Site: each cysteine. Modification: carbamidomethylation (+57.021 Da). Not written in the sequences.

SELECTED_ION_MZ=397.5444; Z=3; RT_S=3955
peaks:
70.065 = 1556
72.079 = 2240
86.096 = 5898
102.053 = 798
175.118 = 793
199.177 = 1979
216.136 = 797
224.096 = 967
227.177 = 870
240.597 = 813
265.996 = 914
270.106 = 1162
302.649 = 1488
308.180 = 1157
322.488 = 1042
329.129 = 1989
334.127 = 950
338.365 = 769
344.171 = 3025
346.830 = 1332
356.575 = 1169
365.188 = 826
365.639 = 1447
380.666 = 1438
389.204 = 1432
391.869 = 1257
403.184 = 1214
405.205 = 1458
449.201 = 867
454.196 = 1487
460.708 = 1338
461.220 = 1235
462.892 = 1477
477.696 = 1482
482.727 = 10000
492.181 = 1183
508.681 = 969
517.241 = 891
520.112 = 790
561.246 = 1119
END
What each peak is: no ion series assigned
Best hit: unidentified
Precursor neutral mass: 1189.611 Da

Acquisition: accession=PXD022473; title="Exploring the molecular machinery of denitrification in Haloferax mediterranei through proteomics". The sample comes from Haloferax mediterranei ATCC 33500. Sample conditions: strain: R-4 (ATCC 33500); material: membrane fraction (detergent micelles); genotype: wild type; treatment: anaerobic with 50 mM nitrate (denitrifying); time: 6 days anaerobic incubation; medium: 20% salt water with 0.5% yeast extract; extract: Triton X-100 solubilised membrane proteins; method: reversed-phase peptide LC, positive ESI QTOF, Auto MS/MS. Digestion of the proteins employed trypsin. Tandem mass spectra were obtained by CID.